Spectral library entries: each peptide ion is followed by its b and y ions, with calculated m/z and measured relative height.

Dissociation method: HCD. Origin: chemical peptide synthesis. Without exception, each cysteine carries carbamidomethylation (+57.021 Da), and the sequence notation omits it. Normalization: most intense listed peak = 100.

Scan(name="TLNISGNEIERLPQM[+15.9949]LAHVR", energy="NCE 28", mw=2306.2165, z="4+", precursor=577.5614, ions=[(175.119, 2, "y1"), (215.139, 32, "b2"), (329.182, 18, "b3"), (371.705, 1, "y6(2+)"), (411.246, 5, "y3"), (442.266, 4, "b4"), (482.283, 7, "y4"), (484.261, 12, "y8(2+)"), (493.614, 1, "y12(3+)"), (574.642, 5, "y14(3+)"), (593.649, 8, "y15(3+)"), (595.367, 7, "y5"), (618.853, 7, "y10(2+)"), (622.660, 24, "y16(3+)"), (660.355, 10, "y17(3+)"), (683.375, 32, "y11(2+)"), (698.369, 4, "y18(3+)"), (739.917, 22, "y12(2+)"), (742.403, 2, "y6"), (804.438, 17, "y13(2+)"), (861.459, 7, "y14(2+)"), (889.970, 32, "y15(2+)"), (933.486, 100, "y16(2+)"), (967.514, 6, "y8")])

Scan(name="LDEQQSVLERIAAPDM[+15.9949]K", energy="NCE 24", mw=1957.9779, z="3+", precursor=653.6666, ions=[(147.113, 1, "y1"), (229.118, 60, "b2"), (294.148, 35, "y2"), (358.161, 22, "b3"), (459.247, 9, "y8(2+)"), (486.219, 20, "b4"), (506.228, 23, "y4"), (523.769, 19, "y9(2+)"), (577.265, 22, "y5"), (580.311, 63, "y10(2+)"), (599.807, 15, "b10(2+)"), (614.278, 17, "b5"), (629.845, 26, "y11(2+)"), (656.349, 12, "b11(2+)"), (673.361, 100, "y12(2+)"), (691.867, 10, "b12(2+)"), (701.310, 3, "b6"), (727.386, 11, "b13(2+)"), (737.390, 97, "y13(2+)"), (761.386, 4, "y7"), (800.378, 6, "b7"), (801.419, 63, "y14(2+)"), (833.426, 6, "b15(2+)"), (865.941, 92, "y15(2+)"), (913.463, 2, "b8"), (923.454, 78, "y16(2+)"), (1042.505, 1, "b9")])

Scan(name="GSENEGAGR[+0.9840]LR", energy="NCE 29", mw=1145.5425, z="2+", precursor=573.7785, ions=[(145.061, 7, "b2"), (175.119, 12, "y1"), (274.103, 3, "b3"), (288.203, 20, "y2"), (380.209, 1, "y7(2+)"), (388.146, 5, "b4"), (437.230, 2, "y8(2+)"), (445.288, 5, "y3"), (502.310, 48, "y4"), (517.189, 12, "b5"), (573.347, 22, "y5"), (630.368, 100, "y6"), (645.247, 3, "b7"), (759.411, 22, "y7"), (873.454, 22, "y8"), (1002.496, 4, "y9")])

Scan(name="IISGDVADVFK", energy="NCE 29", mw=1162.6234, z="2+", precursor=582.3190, ions=[(227.175, 21, "b2"), (294.181, 3, "y2"), (314.207, 1, "b3"), (393.250, 4, "y3"), (508.277, 3, "y4"), (525.777, 1, "y10(2+)"), (579.314, 4, "y5"), (678.382, 6, "y6"), (793.409, 3, "y7"), (850.430, 9, "y8"), (937.463, 100, "y9"), (1050.547, 9, "y10")])

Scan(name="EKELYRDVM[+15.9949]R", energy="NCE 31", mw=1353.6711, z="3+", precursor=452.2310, ions=[(175.119, 7, "y1"), (322.154, 1, "y2"), (346.679, 3, "y5(2+)"), (387.187, 2, "b3"), (410.222, 1, "b6(2+)"), (421.223, 4, "y3"), (428.211, 18, "y6(2+)"), (484.753, 25, "y7(2+)"), (517.269, 100, "b8(2+)"), (536.250, 2, "y4"), (549.274, 58, "y8(2+)"), (613.322, 6, "y9(2+)")])

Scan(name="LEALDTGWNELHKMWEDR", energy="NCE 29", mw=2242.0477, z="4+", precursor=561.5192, ions=[(175.119, 7, "y1"), (243.134, 45, "b2"), (290.146, 7, "y2"), (314.171, 15, "b3"), (419.188, 3, "y3"), (453.215, 2, "y10(3+)"), (501.235, 8, "y7(2+)"), (515.242, 3, "y11(3+)"), (534.249, 2, "y12(3+)"), (542.282, 2, "b5"), (557.777, 8, "y8(2+)"), (567.932, 10, "y13(3+)"), (605.268, 9, "y4"), (606.274, 11, "y14(3+)"), (622.298, 10, "y9(2+)"), (643.969, 3, "y15(3+)"), (667.648, 8, "y16(3+)"), (679.320, 40, "y10(2+)"), (736.308, 13, "y5"), (772.359, 20, "y11(2+)"), (800.870, 55, "y12(2+)"), (851.394, 47, "y13(2+)"), (864.403, 11, "y6"), (908.907, 100, "y14(2+)"), (965.449, 11, "y15(2+)"), (1001.462, 8, "y7")])

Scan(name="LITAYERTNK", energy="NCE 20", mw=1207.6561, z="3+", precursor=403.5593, ions=[(227.175, 8, "b2"), (405.709, 5, "y6(2+)"), (441.227, 6, "y7(2+)"), (491.751, 100, "y8(2+)"), (548.293, 15, "y9(2+)"), (647.347, 1, "y5"), (810.410, 4, "y6"), (881.448, 1, "y7")])